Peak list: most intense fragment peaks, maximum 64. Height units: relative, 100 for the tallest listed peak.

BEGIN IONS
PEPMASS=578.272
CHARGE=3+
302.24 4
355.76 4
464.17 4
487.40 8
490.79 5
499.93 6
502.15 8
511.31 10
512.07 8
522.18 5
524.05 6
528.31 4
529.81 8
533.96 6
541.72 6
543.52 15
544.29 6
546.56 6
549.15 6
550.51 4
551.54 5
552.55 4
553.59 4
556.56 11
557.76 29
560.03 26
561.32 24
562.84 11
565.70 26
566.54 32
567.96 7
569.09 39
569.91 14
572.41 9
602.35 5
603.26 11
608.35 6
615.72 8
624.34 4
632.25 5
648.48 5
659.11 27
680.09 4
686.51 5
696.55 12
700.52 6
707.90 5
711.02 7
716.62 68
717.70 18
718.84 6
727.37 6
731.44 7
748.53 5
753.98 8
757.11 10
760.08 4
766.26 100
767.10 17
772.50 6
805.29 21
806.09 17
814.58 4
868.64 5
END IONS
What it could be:
#1 SDVDSVQGQSKDPNEK, 99%
Chemical formula: C69H113N21O31 | Calculated mass: 1731.7911 Da | Matched intensity: 41% | Source protein: Uncharacterized protein (SELMODRAFT_445928, D8SMD2) | Location: 206-221 | Organism: Selaginella moellendorffii | Observed mass: 1731.794 Da | Stretches of unproven order: S1-D2, S5-V6, G8-K11, P13-K16
Identified fragments: 766.26 y14^2, 716.62 y13^2, 566.54 b11^2, 659.11 y12^2, 565.70 y10^2, 603.26 b6, 511.31 y14^3, 757.11 y14-H2O^2, 572.41 precursor-H2O^3, 502.15 b10^2 or y9^2, 487.40 y4, 731.44 b7, 602.35 y5

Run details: Taxonomy: Selaginella moellendorffii. Recorded for this sample: run type: fraction series; material: green tissue; extract: native protein extract, size exclusion chromatography; fraction: SEC fraction 23. Enzymatic digestion was performed using trypsin. Instrument of acquisition: Orbitrap Fusion Lumos. Fragments were measured at unit resolution, so match them within 0.5 m/z.